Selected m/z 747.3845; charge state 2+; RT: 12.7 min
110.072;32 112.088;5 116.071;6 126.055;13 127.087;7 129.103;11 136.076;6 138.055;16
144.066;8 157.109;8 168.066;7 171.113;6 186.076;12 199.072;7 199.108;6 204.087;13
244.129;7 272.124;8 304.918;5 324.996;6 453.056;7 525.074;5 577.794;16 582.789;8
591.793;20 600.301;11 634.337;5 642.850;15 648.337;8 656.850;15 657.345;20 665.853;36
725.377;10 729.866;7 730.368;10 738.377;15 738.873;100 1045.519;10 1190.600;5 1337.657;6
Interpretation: RFSQTARQSHLY
Chance of being right: 90%
Modified residues: none
Precursor error: +0.6 ppm
Explained intensity: 49%
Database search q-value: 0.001
Source protein: Pyruvate kinase (HERILL_LOCUS7811, A0A7R8UQ63)
Position in protein: 492-503
Protein's organism: Hermetia illucens
Measured neutral mass: 1492.754 Da
Order not fixed by the main ion series: S3-H10
What each peak is:
110.072;32(imm(H)) 112.088;5(imm(R-NH3)) 116.071;6(?) 126.055;13(?) 127.087;7(?) 129.103;11(?) 136.076;6(imm(Y)) 138.055;16(?)
144.066;8(?) 157.109;8(?) 168.066;7(?) 171.113;6(?) 186.076;12(?) 199.072;7(?) 199.108;6(?) 204.087;13(?)
244.129;7(?) 272.124;8(?) 304.918;5(?) 324.996;6(?) 453.056;7(?) 525.074;5(?) 577.794;16(?) 582.789;8(?)
591.793;20(b10-NH3^2) 600.301;11(b10^2) 634.337;5(?) 642.850;15(?) 648.337;8(b11-NH3^2) 656.850;15(b11^2) 657.345;20(b11^2 13C) 665.853;36(?)
725.377;10(?) 729.866;7(?) 730.368;10(?) 738.377;15(parent-H2O^2) 738.873;100(parent-NH3^2) 1045.519;10(b9-NH3) 1190.600;5(y10) 1337.657;6(y11)

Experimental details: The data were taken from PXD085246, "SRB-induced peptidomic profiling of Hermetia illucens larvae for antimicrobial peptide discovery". The sample was prepared from Hermetia illucens. Sample details: material: whole larvae; time: fifth-instar larvae, 24 h after challenge; treatment: untreated control; extract: 8 M urea lysate, ultrafiltration filtrate (peptides). Protease treatment was omitted before the peptides were measured. MS/MS on Q Exactive HF-X, fragmentation by HCD.